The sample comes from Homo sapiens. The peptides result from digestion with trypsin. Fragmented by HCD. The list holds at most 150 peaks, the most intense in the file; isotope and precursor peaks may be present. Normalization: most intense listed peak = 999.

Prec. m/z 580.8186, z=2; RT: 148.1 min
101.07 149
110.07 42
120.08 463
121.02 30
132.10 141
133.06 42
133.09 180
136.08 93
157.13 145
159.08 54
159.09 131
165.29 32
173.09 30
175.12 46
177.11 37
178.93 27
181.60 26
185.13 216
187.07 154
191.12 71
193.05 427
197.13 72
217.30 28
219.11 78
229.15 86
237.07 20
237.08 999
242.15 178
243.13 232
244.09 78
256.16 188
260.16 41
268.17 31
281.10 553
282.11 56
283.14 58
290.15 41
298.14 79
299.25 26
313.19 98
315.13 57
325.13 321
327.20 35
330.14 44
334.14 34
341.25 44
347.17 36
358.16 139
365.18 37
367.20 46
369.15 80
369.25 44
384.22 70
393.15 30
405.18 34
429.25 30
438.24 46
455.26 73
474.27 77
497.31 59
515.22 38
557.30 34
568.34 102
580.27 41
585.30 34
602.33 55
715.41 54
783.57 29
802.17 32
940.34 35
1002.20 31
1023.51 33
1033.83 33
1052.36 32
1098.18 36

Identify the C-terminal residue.
Leucine or isoleucine (L/I)

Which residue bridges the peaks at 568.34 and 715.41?
Gap 147.07: phenylalanine (F), residue mass 147.07.

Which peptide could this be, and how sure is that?
1. IAALQAFADQL	very strong

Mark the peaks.
Imm-Q 101.07 | Imm-F 120.08 | y1 132.10 | a2 157.13 | b2 185.13 | y2-H2O 242.15 | y2-NH3 243.13 | b3 256.16 | y2 260.16 | int. AFA 290.15 | int. ALQ 313.19 | int. ADQ 315.13 | int. FAD 334.14 | a4 341.25 | int. QAF 347.17 | y3-NH3 358.16 | b4 369.25 | int. AALQ 384.22 | int. AFAD 405.18 | b5 497.31 | b6 568.34 | b7 715.41

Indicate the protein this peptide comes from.
Spectrin alpha chain, non-erythrocytic 1 (SPTAN1, Q13813), residues 1501 to 1511.

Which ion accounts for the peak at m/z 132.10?
The signal at m/z 132.10 is annotated y1: the last residue (L), charge 1+.